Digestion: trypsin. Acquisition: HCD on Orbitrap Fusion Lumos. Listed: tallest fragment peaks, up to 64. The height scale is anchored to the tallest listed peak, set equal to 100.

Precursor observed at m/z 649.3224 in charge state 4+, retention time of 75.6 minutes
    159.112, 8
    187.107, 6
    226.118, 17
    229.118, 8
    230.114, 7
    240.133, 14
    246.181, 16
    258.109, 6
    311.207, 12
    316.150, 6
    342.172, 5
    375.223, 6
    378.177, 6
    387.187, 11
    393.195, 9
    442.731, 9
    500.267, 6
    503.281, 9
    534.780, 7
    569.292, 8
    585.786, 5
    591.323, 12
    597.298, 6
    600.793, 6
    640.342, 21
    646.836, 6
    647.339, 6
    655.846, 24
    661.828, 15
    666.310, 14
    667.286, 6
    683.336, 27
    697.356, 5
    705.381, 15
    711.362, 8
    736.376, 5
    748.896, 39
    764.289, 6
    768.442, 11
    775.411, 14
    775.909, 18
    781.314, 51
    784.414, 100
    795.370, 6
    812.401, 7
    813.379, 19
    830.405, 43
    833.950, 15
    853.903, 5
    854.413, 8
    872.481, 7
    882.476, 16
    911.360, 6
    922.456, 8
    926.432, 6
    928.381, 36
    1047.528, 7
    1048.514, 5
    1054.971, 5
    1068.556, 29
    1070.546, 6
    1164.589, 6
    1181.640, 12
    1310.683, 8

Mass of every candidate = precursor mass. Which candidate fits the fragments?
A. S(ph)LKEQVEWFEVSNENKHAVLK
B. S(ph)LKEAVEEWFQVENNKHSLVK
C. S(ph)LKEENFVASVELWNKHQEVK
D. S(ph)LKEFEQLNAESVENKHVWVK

Pick C, S(ph)LKEENFVASVELWNKHQEVK. Matched ions (b and y): 0 for A, 1 for B, 18 for C and 1 for D.

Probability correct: 99%
Peaks accounted for: 159.11 is int(SV-CO), 187.11 is int(SV), 229.12 is int(VE), 230.11 is int(QE-CO), 246.18 is y_2, 258.11 is int(QE), 311.21 is b_3-H3PO4, 316.15 is int(SVE), 342.17 is b_6-H3PO4++, 375.22 is y_3, 387.19 is int(KEE), 500.27 is int(LKEE), 503.28 is y_4, 534.78 is y_8++, 569.29 is b_5-H3PO4, 591.32 is y_9++, 640.34 is y_5, 646.84 is y_10-H2O++, 647.34 is y_10-NH3++, 655.85 is y_10++, 683.34 is b_6-H3PO4, 705.38 is y_11++, 748.90 is y_12++, 764.29 is b_6-NH3, 768.44 is y_6, 775.41 is y_13-H2O++, 775.91 is y_13-NH3++, 781.31 is b_6, 784.41 is y_13++, 830.41 is b_7-H3PO4, 833.95 is y_14++, 882.48 is y_7, 911.36 is b_7-NH3, 928.38 is b_7, 1068.56 is y_8, 1181.64 is y_9, 1310.68 is y_10